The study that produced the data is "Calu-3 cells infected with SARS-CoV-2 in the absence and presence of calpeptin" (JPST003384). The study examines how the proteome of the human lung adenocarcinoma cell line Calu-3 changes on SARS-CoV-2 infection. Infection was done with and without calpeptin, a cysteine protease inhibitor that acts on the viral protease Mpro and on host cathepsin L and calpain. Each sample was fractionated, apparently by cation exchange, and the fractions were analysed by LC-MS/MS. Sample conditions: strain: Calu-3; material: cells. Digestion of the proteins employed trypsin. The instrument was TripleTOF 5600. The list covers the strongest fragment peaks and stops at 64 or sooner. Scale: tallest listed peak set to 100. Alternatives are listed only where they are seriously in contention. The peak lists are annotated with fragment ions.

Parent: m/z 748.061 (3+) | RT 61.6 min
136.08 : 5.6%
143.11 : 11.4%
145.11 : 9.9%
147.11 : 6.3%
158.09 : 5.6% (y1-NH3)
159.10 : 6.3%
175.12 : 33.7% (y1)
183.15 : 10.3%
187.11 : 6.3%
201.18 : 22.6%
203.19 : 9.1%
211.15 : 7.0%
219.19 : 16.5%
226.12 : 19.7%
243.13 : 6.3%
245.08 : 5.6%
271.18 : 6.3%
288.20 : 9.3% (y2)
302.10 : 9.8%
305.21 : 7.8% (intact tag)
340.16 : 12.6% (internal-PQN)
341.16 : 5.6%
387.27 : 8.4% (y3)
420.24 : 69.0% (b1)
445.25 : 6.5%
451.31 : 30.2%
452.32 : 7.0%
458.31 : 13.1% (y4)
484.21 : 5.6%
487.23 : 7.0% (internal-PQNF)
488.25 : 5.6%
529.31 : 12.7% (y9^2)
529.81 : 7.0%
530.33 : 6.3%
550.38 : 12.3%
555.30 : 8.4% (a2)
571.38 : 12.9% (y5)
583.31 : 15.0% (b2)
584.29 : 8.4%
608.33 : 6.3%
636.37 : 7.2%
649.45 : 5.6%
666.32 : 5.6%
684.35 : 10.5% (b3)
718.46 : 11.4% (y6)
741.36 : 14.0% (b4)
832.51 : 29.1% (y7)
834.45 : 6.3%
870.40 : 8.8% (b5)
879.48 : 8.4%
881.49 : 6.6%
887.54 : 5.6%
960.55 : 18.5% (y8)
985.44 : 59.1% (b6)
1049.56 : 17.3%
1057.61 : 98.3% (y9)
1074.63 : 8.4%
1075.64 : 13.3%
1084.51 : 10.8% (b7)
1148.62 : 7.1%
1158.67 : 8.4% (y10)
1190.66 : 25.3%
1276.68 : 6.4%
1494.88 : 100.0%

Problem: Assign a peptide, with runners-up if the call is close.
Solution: (itraq8)-DYTGEDVTPQNFLAVLR (99%)